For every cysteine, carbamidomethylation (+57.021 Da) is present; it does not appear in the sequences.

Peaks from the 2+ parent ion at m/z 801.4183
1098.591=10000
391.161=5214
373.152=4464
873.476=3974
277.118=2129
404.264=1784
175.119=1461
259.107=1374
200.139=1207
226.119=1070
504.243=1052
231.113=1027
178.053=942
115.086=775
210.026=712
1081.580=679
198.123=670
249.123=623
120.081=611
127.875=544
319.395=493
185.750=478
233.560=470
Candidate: EFNLPQPEKDKTR
Match confidence: 99%
Competing matches: none in contention
PTMs: none; Calculated mass: 1600.8209 Da; Precursor error: +0.7 ppm; Explained intensity: 82%; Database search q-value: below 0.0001; Observed mass: 1600.822 Da; Residues whose order the peaks leave open: E1-F2, P5-Q6, P7-D10, K11-T12
Peaks accounted for:
- Imm-F, 120.081
- y1, 175.119
- internal PQ-CO, 198.123
- internal PQ, 226.119
- a2, 249.123
- b2-H2O, 259.107
- b2, 277.118
- b3-H2O, 373.152
- b3, 391.161
- y3, 404.264
- b4, 504.243
- y7, 873.476
- y9, 1098.591

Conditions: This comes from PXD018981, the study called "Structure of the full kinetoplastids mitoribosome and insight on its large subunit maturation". Organisms in this study: Leishmania tarentolae and Trypanosoma cruzi cruzi. The protease here was trypsin. Which instrument and fragmentation? Q Exactive and HCD.